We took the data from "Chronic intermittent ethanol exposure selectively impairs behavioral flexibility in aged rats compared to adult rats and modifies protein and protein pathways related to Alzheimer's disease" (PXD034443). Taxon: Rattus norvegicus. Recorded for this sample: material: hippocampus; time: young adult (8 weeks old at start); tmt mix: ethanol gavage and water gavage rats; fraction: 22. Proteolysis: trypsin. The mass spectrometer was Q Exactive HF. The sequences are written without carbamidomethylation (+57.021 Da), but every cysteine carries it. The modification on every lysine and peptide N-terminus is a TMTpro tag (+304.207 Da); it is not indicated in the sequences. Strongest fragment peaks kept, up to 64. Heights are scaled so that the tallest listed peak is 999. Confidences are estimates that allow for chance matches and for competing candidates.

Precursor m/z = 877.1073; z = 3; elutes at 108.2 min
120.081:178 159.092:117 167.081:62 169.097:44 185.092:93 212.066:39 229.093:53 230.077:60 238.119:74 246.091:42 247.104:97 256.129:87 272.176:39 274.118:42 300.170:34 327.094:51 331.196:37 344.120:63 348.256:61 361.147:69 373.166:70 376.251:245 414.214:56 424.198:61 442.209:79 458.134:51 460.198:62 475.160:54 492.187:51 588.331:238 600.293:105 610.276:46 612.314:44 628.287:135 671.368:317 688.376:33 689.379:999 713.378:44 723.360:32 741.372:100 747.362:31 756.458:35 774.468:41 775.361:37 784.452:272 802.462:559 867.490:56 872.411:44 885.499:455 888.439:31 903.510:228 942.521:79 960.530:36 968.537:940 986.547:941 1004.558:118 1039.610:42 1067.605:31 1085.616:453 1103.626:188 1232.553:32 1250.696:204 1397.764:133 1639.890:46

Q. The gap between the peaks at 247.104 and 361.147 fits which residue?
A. Difference 114.043, in line with asparagine (N) (residue mass 114.043).

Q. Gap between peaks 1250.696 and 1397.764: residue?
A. A residue mass of 147.068, that of phenylalanine (F), matches the observed gap of 147.068.

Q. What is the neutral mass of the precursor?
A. It is 2628.300 Da, since (m/z − 1.00728) × 3 gives that value.

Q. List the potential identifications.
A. APDTLTTVFFPASWWIMNNN
Assignment confidence: firm, 99%

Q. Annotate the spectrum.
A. {"y(2)": 247.104, "y(3)": 361.147, "y(4)": 492.187, "y(10)": 1232.553, "b(1)": 376.251, "b(3)": 588.331, "b(4)": 689.379, "b(5)": 802.462, "b(6)": 903.510, "b(7)": 1004.558, "b(8)": 1103.626, "b(9)": 1250.696, "b(10)": 1397.764, "y(2)-H2O": 229.093, "y(2)-NH3": 230.077, "y(3)-NH3": 344.120, "y(4)-NH3": 475.160, "b(4)-H2O": 671.368, "b(5)-H2O": 784.452, "b(6)-H2O": 885.499, "b(7)-H2O": 986.547, "b(8)-H2O": 1085.616, "a(1)": 348.256, "a(5)": 774.468, "PA internal": 169.097, "PAS-H2O internal": 238.119, "MN internal": 246.091, "PAS internal": 256.129, "WI-CO internal": 272.176, "SW internal": 274.118, "WI internal": 300.170, "WW internal": 373.166, "PASW internal": 442.209, "SWW internal": 460.198, "PASWW internal": 628.287, "PASWWI internal": 741.372, "imm F": 120.081, "imm W": 159.092}

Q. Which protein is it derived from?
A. E2F transcription factor 1 (Necab3, D3ZKY0), residues 332 to 351 (not unique: other genes encoding it, 1).